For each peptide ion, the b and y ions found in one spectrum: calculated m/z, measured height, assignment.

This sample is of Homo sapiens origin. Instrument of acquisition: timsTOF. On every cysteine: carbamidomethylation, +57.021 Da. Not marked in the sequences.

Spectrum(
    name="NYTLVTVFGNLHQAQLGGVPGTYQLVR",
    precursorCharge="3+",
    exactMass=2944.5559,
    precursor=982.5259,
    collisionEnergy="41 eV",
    msms=[(278.114, 50, "b2"), (379.161, 30, "b3"), (467.261, 65, "y8²⁺"), (492.245, 55, "b4"), (515.330, 38, "y4"), (591.314, 100, "b5"), (692.361, 18, "b6"), (694.388, 54, "y13²⁺"), (791.430, 7, "b7"), (836.462, 25, "y7"), (843.934, 41, "b15²⁺"), (862.466, 37, "y16²⁺"), (900.476, 27, "b16²⁺"), (919.008, 35, "y17²⁺"), (933.515, 54, "y8"), (938.498, 4, "b8"), (957.497, 41, "b18²⁺"), (976.029, 33, "y18²⁺"), (995.520, 33, "b9"), (1004.540, 28, "y19²⁺"), (1007.031, 35, "b19²⁺"), (1078.074, 18, "y20²⁺"), (1084.068, 35, "b21²⁺"), (1089.605, 8, "y10"), (1127.608, 31, "y21²⁺"), (1146.627, 20, "y11"), (1178.132, 49, "y22²⁺"), (1222.647, 10, "b11"), (1227.666, 31, "y23²⁺"), (1259.711, 32, "y12"), (1284.208, 28, "y24²⁺"), (1334.732, 25, "y25²⁺")]
)

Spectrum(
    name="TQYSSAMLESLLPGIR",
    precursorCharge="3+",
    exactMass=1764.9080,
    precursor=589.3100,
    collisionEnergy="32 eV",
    msms=[(442.277, 100, "y4"), (480.209, 13, "b4"), (555.361, 23, "y5"), (638.278, 11, "b6"), (755.477, 59, "y7"), (769.319, 11, "b7"), (884.520, 25, "y8"), (997.604, 19, "y9")]
)

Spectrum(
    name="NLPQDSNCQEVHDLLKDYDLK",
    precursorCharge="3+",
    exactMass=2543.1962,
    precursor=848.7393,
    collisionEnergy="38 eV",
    msms=[(228.134, 60, "b2"), (653.314, 42, "y5"), (781.409, 32, "y6"), (894.493, 55, "y7"), (945.457, 100, "y15²⁺"), (988.973, 35, "y16²⁺"), (1046.486, 36, "y17²⁺"), (1143.011, 35, "b19²⁺"), (1159.042, 40, "y19²⁺")]
)

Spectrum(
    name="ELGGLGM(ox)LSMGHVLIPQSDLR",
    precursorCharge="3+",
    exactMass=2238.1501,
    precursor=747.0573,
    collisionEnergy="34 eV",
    msms=[(288.203, 25, "y2"), (357.177, 73, "b4"), (358.190, 74, "y6²⁺"), (403.230, 83, "y3"), (470.261, 65, "b5"), (471.274, 88, "y8²⁺"), (490.262, 72, "y4"), (617.849, 91, "y11²⁺"), (618.321, 28, "y5"), (683.369, 100, "y12²⁺"), (706.357, 57, "b14²⁺"), (715.373, 72, "y6"), (783.427, 75, "y14²⁺"), (811.426, 19, "b16²⁺"), (828.457, 21, "y7"), (856.945, 51, "y15²⁺"), (885.456, 40, "y16²⁺"), (941.541, 28, "y8"), (941.997, 26, "y17²⁺"), (970.508, 40, "y18²⁺"), (999.019, 98, "y19²⁺"), (1040.610, 41, "y9"), (1452.763, 24, "y13")]
)

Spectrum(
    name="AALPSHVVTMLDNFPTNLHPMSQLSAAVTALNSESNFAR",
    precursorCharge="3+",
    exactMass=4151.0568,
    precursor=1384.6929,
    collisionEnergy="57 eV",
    msms=[(440.250, 47, "b5"), (577.309, 36, "b6"), (676.378, 47, "b7"), (924.417, 84, "y8"), (1116.047, 54, "y21²⁺"), (1120.618, 42, "b11"), (1308.159, 84, "b24²⁺"), (1328.661, 39, "y25²⁺"), (1379.691, 100, "y13"), (1422.712, 8, "b27²⁺"), (1459.217, 64, "y27²⁺"), (1638.792, 70, "y30²⁺")]
)

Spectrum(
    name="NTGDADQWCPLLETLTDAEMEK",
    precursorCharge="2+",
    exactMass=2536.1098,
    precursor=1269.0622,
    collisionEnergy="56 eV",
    msms=[(407.196, 67, "y3"), (459.183, 65, "b5"), (536.238, 73, "y4"), (574.210, 50, "b6"), (607.276, 84, "y5"), (702.269, 100, "b7"), (722.303, 56, "y6"), (823.350, 88, "y7"), (888.348, 92, "b8"), (936.434, 82, "y8"), (1037.482, 46, "y9"), (1048.379, 57, "b9"), (1166.525, 66, "y10"), (1279.609, 61, "y11"), (1371.600, 54, "b12"), (1392.693, 71, "y12"), (1489.745, 44, "y13"), (1500.642, 26, "b13"), (1649.776, 20, "y14")]
)

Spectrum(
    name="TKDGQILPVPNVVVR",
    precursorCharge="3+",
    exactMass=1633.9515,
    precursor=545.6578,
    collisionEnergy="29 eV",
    msms=[(342.214, 36, "y6²⁺"), (345.177, 19, "b3"), (373.256, 11, "y3"), (378.716, 18, "b7²⁺"), (427.243, 22, "b8²⁺"), (440.274, 22, "y8²⁺"), (472.324, 12, "y4"), (496.816, 8, "y9²⁺"), (530.257, 41, "b5"), (586.367, 26, "y5"), (643.341, 57, "b6"), (683.420, 100, "y6"), (756.425, 36, "b7"), (782.488, 14, "y7"), (853.478, 10, "b8"), (879.541, 37, "y8"), (952.546, 20, "b9")]
)

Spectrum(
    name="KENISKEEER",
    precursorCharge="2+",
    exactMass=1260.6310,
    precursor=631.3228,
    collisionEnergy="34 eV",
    msms=[(304.162, 70, "y2"), (372.188, 100, "b3"), (433.204, 62, "y3"), (485.272, 77, "b4"), (562.247, 68, "y4"), (572.304, 66, "b5"), (690.342, 70, "y5"), (777.374, 35, "y6"), (890.458, 90, "y7"), (958.484, 34, "b8"), (1004.501, 95, "y8"), (1133.543, 65, "y9")]
)

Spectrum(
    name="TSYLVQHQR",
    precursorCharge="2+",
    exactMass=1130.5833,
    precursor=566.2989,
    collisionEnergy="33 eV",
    msms=[(303.178, 73, "y2"), (352.150, 78, "b3"), (440.236, 58, "y3"), (465.234, 44, "b4"), (564.303, 49, "b5"), (568.295, 77, "y4"), (667.363, 84, "y5"), (780.448, 72, "y6"), (829.420, 100, "b7"), (943.511, 21, "y7")]
)

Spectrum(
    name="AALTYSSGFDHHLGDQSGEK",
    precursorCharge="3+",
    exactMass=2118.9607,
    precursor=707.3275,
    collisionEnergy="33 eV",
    msms=[(357.213, 45, "b4"), (548.267, 75, "y5"), (554.263, 43, "y10²⁺"), (713.821, 100, "y13²⁺"), (720.316, 51, "y7"), (757.337, 52, "y14²⁺"), (786.857, 75, "b15²⁺"), (800.853, 55, "y15²⁺"), (882.385, 62, "y16²⁺"), (932.908, 76, "y17²⁺")]
)